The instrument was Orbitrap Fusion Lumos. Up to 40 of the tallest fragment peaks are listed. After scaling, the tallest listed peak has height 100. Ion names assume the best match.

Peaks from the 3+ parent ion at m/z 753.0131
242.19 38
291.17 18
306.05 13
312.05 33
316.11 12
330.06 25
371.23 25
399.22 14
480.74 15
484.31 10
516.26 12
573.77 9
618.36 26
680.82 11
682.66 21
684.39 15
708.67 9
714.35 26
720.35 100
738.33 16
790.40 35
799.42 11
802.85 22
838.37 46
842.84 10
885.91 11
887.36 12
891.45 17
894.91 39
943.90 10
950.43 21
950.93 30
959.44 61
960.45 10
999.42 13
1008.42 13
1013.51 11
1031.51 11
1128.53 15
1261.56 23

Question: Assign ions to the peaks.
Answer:
- b2+, 242.19
- y3+, 291.17
- int. AED, 316.11
- b3+, 371.23
- y11-H3PO4++, 480.74
- b4+, 484.31
- y12-H3PO4++, 516.26
- y13-H3PO4++, 573.77
- y7+, 618.36
- y15-H3PO4++, 680.82
- b6+, 684.39
- parent-H3PO4+++, 720.35
- y16-H3PO4++, 738.33
- y9+, 790.40
- b7+, 799.42
- y17-H3PO4++, 802.85
- y18-H3PO4++, 838.37
- y17-H2O++, 842.84
- y18++, 887.36
- y10+, 891.45
- y19-H3PO4++, 894.91
- y19++, 943.90
- y20-H3PO4++, 959.44
- y20-H2O++, 999.42
- y20++, 1008.42
- b9+, 1013.51
- y12-H3PO4+, 1031.51
- b10+, 1128.53
- y14-H3PO4+, 1261.56

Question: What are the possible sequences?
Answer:
* LKELAEDVDDAS(ph)TGDGAAKGSK (95%)

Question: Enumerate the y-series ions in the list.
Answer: y3, y7, y9, y10, y18, y19 and y20.

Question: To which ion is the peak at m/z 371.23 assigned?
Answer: The identity of the m/z 371.23 peak is b3+: the first 3 residues (LKE), charge 1+.